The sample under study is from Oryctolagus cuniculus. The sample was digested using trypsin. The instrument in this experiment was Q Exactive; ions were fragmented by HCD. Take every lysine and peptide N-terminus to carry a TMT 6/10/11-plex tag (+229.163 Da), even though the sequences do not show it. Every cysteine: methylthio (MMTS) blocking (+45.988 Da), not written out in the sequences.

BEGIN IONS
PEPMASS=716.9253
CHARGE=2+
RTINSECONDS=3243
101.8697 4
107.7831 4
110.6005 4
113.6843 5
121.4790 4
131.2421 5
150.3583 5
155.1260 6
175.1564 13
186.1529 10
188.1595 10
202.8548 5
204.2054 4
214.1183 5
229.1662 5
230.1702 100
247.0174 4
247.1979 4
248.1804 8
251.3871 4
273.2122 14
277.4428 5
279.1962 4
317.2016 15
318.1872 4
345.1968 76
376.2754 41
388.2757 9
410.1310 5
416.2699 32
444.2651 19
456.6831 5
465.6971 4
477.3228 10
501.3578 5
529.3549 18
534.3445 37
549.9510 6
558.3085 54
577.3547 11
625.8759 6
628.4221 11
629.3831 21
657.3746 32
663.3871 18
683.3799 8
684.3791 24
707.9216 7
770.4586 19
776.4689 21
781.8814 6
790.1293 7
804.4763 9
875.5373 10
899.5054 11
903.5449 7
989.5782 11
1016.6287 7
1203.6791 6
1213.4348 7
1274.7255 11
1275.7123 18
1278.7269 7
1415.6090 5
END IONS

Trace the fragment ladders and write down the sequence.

The precursor sits at m/z 716.9253 with charge 2+, so the neutral mass is 1431.836 Da.

y series, reading in from the C-terminus, initial value water plus a proton (19.018):
y1 376.2754: +357.2576 = K(+229.16)
y2 477.3228: +101.0474 = T
y3 534.3445: +57.0217 = G
y4 663.3871: +129.0426 = E
y5 776.4689: +113.0818 = L/I
y6 875.5373: +99.0684 = V
y7 989.5782: +114.0409 = N
The last y ion falls 443.27 short of MH+, which corresponds to a gap that fits D + V, after taking off the terminal +229.16 (order open)

b-ion series, N-terminus onward, starting at 1.007 (a proton):
b1 345.1968: +344.1895 = D with the terminal +229.16
b2 444.2651: +99.0683 = V
b3 558.3085: +114.0434 = N
b4 657.3746: +99.0661 = V
b5 770.4586: +113.0840 = L/I
b6 899.5054: +129.0468 = E
(MH+ - H2O) less the final b ion: 515.33 = residues not identified by this step

This spectrum was matched to DVNVLEGTK, which has a computed mass of 1431.834 Da. Telling L from I takes more than these masses.

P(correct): 99%
Peak labels:
214.1183,VN internal
230.1702,intact tag
317.2016,a1
345.1968,b1
376.2754,y1
416.2699,a2
444.2651,b2
477.3228,y2
534.3445,y3
558.3085,b3
629.3831,a4
657.3746,b4
663.3871,y4
707.9216,p-H2O^2
770.4586,b5
776.4689,y5
875.5373,y6
899.5054,b6
989.5782,y7